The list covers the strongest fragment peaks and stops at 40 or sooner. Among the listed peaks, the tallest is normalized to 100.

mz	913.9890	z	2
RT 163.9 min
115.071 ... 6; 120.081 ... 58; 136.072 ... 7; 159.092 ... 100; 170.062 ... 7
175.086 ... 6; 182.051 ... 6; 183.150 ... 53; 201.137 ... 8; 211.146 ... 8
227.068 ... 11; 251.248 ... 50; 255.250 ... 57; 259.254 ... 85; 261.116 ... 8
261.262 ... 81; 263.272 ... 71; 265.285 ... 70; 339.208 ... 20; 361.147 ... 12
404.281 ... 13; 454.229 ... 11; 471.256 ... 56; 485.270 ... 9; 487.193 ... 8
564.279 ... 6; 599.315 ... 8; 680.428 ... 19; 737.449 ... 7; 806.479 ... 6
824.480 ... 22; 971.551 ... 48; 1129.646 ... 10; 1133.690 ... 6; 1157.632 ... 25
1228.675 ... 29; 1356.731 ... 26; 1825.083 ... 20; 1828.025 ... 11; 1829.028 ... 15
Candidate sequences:
1. [+304.2071]-VYIGSFWAQPLQN | 99%
Calculated monoisotopic mass: 1825.9688 Da
Error: -2.9 ppm
Explained intensity: 46%
Backbone bonds with an ion: 9 of 12
Precursor neutral mass: 1825.963 Da
Residues the ladder does not order: Y2-I3, P10-L11, Q12-N13
Annotated peaks: 120.08 Imm-F | 159.09 Imm-W | 183.15 int. PL-CO | 211.15 int. PL | 261.12 y2 | 404.28 b1 | 454.23 y4-NH3 | 471.26 y4 | 599.32 y5 | 680.43 b3 | 737.45 b4 | 806.48 b5-H2O | 824.48 b5 | 971.55 b6 | 1157.63 b7 | 1228.68 b8 | 1356.73 b9

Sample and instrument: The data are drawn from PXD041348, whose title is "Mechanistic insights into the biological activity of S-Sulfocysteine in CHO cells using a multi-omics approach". The biological source of the sample is Cricetulus griseus. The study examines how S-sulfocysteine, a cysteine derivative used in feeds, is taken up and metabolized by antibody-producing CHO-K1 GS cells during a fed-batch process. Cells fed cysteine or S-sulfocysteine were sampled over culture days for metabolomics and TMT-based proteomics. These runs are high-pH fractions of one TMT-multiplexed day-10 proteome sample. Conditions of this sample: run type: fraction series; strain: CHO-K1 GS; material: cells; extract: tryptic peptides, high pH reversed-phase fraction; fraction: fraction 4. Protease for the digest: trypsin. MS instrument: timsTOF Pro.